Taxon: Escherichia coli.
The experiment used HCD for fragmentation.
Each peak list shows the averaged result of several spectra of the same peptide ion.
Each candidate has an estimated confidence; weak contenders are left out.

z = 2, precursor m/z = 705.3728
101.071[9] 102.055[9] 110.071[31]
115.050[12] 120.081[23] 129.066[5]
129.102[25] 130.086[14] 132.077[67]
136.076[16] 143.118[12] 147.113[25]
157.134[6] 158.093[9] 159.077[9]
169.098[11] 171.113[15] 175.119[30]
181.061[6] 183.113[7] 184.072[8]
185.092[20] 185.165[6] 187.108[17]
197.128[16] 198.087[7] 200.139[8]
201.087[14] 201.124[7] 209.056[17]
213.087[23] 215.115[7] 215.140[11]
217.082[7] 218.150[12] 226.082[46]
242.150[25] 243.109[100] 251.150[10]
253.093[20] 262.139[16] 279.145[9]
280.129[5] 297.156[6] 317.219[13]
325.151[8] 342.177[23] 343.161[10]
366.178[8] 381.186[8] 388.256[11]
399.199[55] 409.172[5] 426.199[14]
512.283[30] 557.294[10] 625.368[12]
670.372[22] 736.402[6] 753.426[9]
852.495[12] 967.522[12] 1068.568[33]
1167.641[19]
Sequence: NQVTDVQILHDK
How sure: high, 99%
Backbone bonds with an ion: 10 of 11
Organism: Escherichia coli
Annotation:
immonium Q: 101.07
immonium H: 110.07
y1-H2O+: 129.10
y1-NH3+: 130.09
y1+: 147.11
int(VT-H2O): 183.11
int(VT): 201.12
a2+: 215.12
int(TD): 217.08
b2-NH3+: 226.08
int(QI): 242.15
b2+: 243.11
int(LH): 251.15
int(HD): 253.09
y2+: 262.14
b3-NH3+: 325.15
b3+: 342.18
int(DVQ): 343.16
int(LHD): 366.18
y3-H2O+: 381.19
y3+: 399.20
b4-NH3+: 426.20
y4+: 512.28
y5+: 625.37
y6-NH3+: 736.40
y6+: 753.43
y7+: 852.50
y8+: 967.52
y9+: 1068.57
y10+: 1167.64